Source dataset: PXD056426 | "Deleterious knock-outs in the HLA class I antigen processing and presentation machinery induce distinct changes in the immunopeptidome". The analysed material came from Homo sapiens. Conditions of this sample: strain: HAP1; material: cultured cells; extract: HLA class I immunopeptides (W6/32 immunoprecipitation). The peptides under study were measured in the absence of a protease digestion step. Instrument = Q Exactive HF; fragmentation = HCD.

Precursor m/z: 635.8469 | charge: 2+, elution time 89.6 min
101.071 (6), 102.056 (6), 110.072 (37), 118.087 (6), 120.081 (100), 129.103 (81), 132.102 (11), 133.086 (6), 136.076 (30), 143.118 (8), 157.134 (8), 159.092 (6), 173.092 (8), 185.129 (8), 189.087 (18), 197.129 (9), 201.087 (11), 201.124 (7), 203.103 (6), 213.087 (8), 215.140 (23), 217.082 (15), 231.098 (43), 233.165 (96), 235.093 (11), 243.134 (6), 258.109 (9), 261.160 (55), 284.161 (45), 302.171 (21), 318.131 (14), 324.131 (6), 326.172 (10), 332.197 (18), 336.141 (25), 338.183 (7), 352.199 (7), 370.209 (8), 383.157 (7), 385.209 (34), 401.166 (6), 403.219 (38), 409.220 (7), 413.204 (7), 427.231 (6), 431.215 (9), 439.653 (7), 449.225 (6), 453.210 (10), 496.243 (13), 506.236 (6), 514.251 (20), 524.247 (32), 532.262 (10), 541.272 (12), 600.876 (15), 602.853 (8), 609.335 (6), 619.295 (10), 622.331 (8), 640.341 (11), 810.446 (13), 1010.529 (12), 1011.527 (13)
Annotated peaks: 132.102 [y(1)], 370.209 [y(3)], 427.231 [y(4)], 541.272 [y(5)], 640.341 [y(6)], 810.446 [y(8)], 1010.529 [y(10)], 261.160 [b(2)], 332.197 [b(3)], 215.140 [y(2)-H2O], 352.199 [y(3)-H2O], 409.220 [y(4)-H2O], 524.247 [y(5)-NH3], 622.331 [y(6)-H2O], 233.165 [a(2)], 157.134 [internal LA-CO], 173.092 [internal AE-CO], 185.129 [internal LA], 201.087 [internal AE], 258.109 [internal AEG], 102.056 [immonium E], 110.072 [immonium H], 120.081 [immonium F], 1011.527 [y(10)+i]
ID: FLAEGIVNGHTL
ID confidence: 99%
Theoretical neutral mass: 1269.6717 Da; Protein match: Elongator complex protein 4 (ELP4, Q96EB1); Location: 102-113; Species: Homo sapiens; Residues whose order the peaks leave open: F1-L2, G5-I6, H10-T11